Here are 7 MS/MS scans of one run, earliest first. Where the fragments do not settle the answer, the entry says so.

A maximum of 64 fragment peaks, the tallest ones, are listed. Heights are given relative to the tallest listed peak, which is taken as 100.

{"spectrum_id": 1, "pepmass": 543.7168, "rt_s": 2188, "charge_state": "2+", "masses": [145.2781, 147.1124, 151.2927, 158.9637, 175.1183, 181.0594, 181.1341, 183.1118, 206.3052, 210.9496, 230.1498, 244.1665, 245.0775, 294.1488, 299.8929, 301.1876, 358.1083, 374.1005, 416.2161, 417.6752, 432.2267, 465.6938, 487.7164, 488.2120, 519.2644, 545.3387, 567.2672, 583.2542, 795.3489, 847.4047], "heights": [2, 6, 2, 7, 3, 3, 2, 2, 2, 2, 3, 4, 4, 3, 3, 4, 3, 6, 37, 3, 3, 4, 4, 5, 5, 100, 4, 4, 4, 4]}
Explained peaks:
| m/z | ion |
|---|---|
| 147.1124 | y1 +K |
| 294.1488 | y2 +M[Oxidation] |
| 583.2542 | y5 +AAM[Oxidation] |
| 245.0775 | b2 +ED |
| 230.1498 | y2-CH4SO |
| 358.1083 | b3-H2O |
Potential peptides:
1. EDMQAAM[Oxidation]M[Oxidation]K: 0.50
2. EDM[Oxidation]QAAMM[Oxidation]K: 0.35
The fragments leave the site open.

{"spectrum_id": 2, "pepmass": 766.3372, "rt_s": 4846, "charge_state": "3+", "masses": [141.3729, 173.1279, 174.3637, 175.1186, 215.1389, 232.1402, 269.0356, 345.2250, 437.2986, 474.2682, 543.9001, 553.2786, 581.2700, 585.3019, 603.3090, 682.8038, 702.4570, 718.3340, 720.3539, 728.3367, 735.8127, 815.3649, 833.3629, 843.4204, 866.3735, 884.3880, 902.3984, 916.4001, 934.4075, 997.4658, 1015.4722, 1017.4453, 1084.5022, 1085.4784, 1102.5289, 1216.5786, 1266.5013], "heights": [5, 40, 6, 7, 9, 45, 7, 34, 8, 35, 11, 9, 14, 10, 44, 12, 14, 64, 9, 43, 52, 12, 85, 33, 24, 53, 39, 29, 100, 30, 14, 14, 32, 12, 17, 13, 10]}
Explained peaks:
| m/z | ion |
|---|---|
| 175.1186 | y1 +R |
| 232.1402 | y2 +G |
| 345.2250 | y3 +I |
| 474.2682 | y4 +E |
| 603.3090 | y5 +E |
| 718.3340 | y6 +D |
| 833.3629 | y7 +D |
| 934.4075 | y8 +T |
| 581.2700 | b5 |
| 728.3367 | b6 +F |
| 815.3649 | b7 +S |
| 902.3984 | b8 +S |
| 1015.4722 | b9 +I |
| 1102.5289 | b10 +S |
| 1216.5786 | b11 +N |
| 585.3019 | y5-H2O |
| 916.4001 | y8-H2O |
| 1017.4453 | y9-CH4SO |
| 884.3880 | b8-H2O |
| 997.4658 | b9-H2O |
| 1084.5022 | b10-H2O |
| 1085.4784 | b10-NH3 |
| 173.1279 | a2 |
Potential peptides:
1. SLNEHFSSISNM[Oxidation]TDDEEIGR: 0.99
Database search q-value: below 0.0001
Residues whose order the peaks leave open: S1-H5

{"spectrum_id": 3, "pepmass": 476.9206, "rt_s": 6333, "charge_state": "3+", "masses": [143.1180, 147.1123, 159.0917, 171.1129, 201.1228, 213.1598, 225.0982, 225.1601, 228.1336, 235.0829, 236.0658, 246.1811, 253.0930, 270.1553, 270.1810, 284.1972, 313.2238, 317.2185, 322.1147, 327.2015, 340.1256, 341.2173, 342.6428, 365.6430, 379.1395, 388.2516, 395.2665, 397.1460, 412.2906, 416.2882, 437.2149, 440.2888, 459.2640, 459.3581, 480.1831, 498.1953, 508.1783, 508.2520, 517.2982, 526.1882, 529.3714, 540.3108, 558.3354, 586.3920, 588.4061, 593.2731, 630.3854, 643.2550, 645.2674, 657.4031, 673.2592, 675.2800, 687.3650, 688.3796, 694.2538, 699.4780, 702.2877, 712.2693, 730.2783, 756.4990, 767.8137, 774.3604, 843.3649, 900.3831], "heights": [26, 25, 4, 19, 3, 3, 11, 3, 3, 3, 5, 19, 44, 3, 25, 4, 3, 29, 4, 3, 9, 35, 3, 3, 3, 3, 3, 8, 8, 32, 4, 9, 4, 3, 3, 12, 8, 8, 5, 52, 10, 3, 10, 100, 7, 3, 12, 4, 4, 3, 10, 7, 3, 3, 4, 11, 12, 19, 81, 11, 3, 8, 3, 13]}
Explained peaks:
| m/z | ion |
|---|---|
| 147.1123 | y1 +K |
| 246.1811 | y2 +V |
| 317.2185 | y3 +A |
| 416.2882 | y4 +V |
| 529.3714 | y5 +L |
| 586.3920 | y6 +G |
| 699.4780 | y7 +L |
| 756.4990 | y8 +G |
| 253.0930 | b2 +DH |
| 340.1256 | b3 +S |
| 397.1460 | b4 +G |
| 526.1882 | b5 +E |
| 673.2592 | b6 +F |
| 730.2783 | b7 +G |
| 365.6430 | b7²⁺ |
| 843.3649 | b8 +L |
| 900.3831 | b9 +G |
| 235.0829 | b2-H2O |
| 322.1147 | b3-H2O |
| 379.1395 | b4-H2O |
| 508.1783 | b5-H2O |
| 712.2693 | b7-H2O |
| 225.0982 | a2 |
| 498.1953 | a5 |
| 702.2877 | a7 |
| 143.1180 | int. GL-CO |
| 171.1129 | int. GL |
| 213.1598 | int. LV |
| 228.1336 | int. GLG |
| 270.1810 | int. GLV |
| 284.1972 | int. LGL |
| 341.2173 | int. GLGL |
Potential peptides:
1. DHSGEFGLGLVAVK: 0.99
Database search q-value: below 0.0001
Residues whose order the peaks leave open: D1-H2

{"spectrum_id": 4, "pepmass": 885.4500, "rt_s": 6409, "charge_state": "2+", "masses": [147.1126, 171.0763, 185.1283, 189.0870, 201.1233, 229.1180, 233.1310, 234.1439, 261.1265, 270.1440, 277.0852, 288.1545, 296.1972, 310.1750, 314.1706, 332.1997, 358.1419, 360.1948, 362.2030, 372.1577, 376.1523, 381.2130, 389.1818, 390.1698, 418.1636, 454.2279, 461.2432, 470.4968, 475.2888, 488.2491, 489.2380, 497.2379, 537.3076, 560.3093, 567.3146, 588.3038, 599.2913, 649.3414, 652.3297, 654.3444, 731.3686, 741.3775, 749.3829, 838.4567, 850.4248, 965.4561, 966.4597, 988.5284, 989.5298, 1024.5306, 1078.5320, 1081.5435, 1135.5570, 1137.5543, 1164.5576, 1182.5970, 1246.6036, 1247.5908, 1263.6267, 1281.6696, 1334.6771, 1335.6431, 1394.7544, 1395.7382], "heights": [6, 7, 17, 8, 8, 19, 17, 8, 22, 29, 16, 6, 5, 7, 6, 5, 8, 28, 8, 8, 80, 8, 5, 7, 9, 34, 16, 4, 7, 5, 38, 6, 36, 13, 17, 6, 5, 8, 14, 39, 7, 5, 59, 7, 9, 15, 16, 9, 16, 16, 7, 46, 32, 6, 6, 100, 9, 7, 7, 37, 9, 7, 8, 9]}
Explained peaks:
| m/z | ion |
|---|---|
| 147.1126 | y1 +K |
| 234.1439 | y2 +S |
| 454.2279 | y4 +GY |
| 567.3146 | y5 +I |
| 654.3444 | y6 +S |
| 838.4567 | y8 +AL |
| 1024.5306 | y10 +GE |
| 1081.5435 | y11 +G |
| 1182.5970 | y12 +T |
| 1281.6696 | y13 +V |
| 1394.7544 | y14 +L |
| 229.1180 | b2 +VE |
| 376.1523 | b3 +M[Oxidation] |
| 489.2380 | b4 +L |
| 588.3038 | b5 +V |
| 358.1419 | b3-H2O |
| 201.1233 | a2 |
| 461.2432 | a4 |
| 560.3093 | a5 |
| 185.1283 | int. AL |
| 233.1310 | int. M[Oxidation]L-CO |
| 261.1265 | int. M[Oxidation]L |
| 277.0852 | int. EM[Oxidation] |
| 314.1706 | int. EAL |
| 360.1948 | int. M[Oxidation]LV |
| 372.1577 | int. EM[Oxidation]L-H2O |
| 390.1698 | int. EM[Oxidation]L |
Potential peptides:
1. VEM[Oxidation]LVTGGEALSIGYSK: 0.99
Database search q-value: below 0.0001
Residues whose order the peaks leave open: V1-E2, G8-E9, A10-L11, G14-Y15

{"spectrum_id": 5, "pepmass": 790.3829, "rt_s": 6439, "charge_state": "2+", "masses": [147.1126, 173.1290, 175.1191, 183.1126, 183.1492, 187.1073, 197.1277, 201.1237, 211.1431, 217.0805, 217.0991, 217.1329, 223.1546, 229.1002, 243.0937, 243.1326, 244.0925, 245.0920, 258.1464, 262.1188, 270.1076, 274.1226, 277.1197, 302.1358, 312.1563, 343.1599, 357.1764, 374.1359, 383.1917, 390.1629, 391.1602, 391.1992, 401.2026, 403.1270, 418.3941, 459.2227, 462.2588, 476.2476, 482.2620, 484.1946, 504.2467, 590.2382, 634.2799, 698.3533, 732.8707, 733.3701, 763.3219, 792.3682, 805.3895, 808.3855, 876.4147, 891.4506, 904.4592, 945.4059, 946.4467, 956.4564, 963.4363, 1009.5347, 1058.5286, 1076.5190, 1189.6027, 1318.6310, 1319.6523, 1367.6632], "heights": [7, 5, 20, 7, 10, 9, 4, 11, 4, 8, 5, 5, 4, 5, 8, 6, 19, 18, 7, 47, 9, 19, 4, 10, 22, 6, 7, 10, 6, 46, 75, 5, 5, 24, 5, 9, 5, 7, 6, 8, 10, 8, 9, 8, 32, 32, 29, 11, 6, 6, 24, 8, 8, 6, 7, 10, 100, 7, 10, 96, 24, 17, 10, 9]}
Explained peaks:
| m/z | ion |
|---|---|
| 175.1191 | y1 +R |
| 634.2799 | y5 |
| 763.3219 | y6 +E |
| 876.4147 | y7 +L |
| 963.4363 | y8 +S |
| 1076.5190 | y9 +L |
| 1189.6027 | y10 +I |
| 1318.6310 | y11 +E |
| 262.1188 | b2 +FN |
| 391.1602 | b3 +E |
| 504.2467 | b4 +I |
| 1058.5286 | y9-H2O |
| 245.0920 | b2-NH3 |
| 374.1359 | b3-NH3 |
| 476.2476 | a4 |
| 173.1290 | int. LS-CO |
| 183.1126 | int. LS-H2O |
| 201.1237 | int. LS |
| 243.1326 | int. EI |
| 244.0925 | int. NE |
| 357.1764 | int. NEI |
Potential peptides:
1. FNEILSLETNEDR: 0.99
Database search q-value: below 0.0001
Residues whose order the peaks leave open: F1-N2, T9-D12

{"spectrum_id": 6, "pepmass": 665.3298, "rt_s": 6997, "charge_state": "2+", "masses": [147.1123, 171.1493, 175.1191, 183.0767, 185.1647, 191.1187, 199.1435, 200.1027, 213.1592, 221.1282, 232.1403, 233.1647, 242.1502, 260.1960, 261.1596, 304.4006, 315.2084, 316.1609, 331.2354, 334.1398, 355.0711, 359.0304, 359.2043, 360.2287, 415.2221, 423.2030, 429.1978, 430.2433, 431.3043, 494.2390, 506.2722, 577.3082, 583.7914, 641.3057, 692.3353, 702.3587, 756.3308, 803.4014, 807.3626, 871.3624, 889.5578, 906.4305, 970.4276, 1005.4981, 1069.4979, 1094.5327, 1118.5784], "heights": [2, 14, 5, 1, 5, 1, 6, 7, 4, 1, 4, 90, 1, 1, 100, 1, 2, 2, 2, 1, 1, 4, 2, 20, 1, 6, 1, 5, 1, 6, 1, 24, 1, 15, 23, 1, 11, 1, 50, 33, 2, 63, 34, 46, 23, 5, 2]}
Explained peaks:
| m/z | ion |
|---|---|
| 175.1191 | y1 +R |
| 423.2030 | y3 +TM[Oxidation] |
| 494.2390 | y4 +A |
| 641.3057 | y5 +F |
| 756.3308 | y6 +D |
| 871.3624 | y7 +D |
| 970.4276 | y8 +V |
| 1069.4979 | y9 +V |
| 261.1596 | b2 +FL |
| 360.2287 | b3 +V |
| 359.2043 | y3-CH4SO |
| 430.2433 | y4-CH4SO |
| 577.3082 | y5-CH4SO |
| 692.3353 | y6-CH4SO |
| 807.3626 | y7-CH4SO |
| 906.4305 | y8-CH4SO |
| 1005.4981 | y9-CH4SO |
| 1118.5784 | y10-CH4SO |
| 233.1647 | a2 |
| 171.1493 | int. VV-CO |
| 185.1647 | int. LV-CO |
| 199.1435 | int. VV |
| 213.1592 | int. LV |
| 334.1398 | int. DFA |
| 429.1978 | int. VVDD |
Potential peptides:
1. FLVVDDFATM[Oxidation]R: 0.99
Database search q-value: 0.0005
Residues whose order the peaks leave open: F1-L2, T9-M10

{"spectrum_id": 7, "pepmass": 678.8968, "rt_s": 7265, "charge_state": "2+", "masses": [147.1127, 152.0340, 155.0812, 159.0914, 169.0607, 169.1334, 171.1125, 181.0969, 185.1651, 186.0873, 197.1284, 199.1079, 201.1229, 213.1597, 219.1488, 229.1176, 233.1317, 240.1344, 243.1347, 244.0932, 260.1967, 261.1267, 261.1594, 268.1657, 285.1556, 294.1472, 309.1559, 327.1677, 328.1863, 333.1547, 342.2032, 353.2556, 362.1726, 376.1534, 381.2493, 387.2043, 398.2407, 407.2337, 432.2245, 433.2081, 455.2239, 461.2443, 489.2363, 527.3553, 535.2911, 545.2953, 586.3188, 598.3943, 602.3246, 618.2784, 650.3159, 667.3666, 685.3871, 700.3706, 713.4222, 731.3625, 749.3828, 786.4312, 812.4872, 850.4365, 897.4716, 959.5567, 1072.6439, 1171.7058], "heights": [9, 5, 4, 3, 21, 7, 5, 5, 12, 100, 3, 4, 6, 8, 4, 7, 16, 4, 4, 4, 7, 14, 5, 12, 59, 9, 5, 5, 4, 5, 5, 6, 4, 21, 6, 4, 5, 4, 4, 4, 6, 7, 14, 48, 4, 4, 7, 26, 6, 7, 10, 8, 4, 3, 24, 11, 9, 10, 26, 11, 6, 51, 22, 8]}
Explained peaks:
| m/z | ion |
|---|---|
| 147.1127 | y1 +K |
| 260.1967 | y2 +I |
| 527.3553 | y5 +PGL |
| 598.3943 | y6 +A |
| 713.4222 | y7 +D |
| 812.4872 | y8 +V |
| 959.5567 | y9 +F |
| 1072.6439 | y10 +I |
| 1171.7058 | y11 +V |
| 186.0873 | b2 +GQ |
| 285.1556 | b3 +V |
| 398.2407 | b4 +I |
| 169.0607 | b2-NH3 |
| 155.0812 | int. PG |
| 171.1125 | int. GL |
| 185.1651 | int. VI-CO |
| 213.1597 | int. VI |
| 261.1594 | int. IF |
| 268.1657 | int. PGL |
| 362.1726 | int. FVD |
| 381.2493 | int. PGLI |
| 433.2081 | int. FVDA |
Potential peptides:
1. GQVIFVDAPGLIK: 0.99
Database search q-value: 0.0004
Residues whose order the peaks leave open: G1-Q2, P9-L11

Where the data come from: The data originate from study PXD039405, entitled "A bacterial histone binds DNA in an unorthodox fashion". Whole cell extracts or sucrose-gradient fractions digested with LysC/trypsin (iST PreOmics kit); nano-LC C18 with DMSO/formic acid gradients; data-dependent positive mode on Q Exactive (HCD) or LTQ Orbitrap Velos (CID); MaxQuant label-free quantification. Digestion of the proteins employed trypsin. Fragmentation: HCD.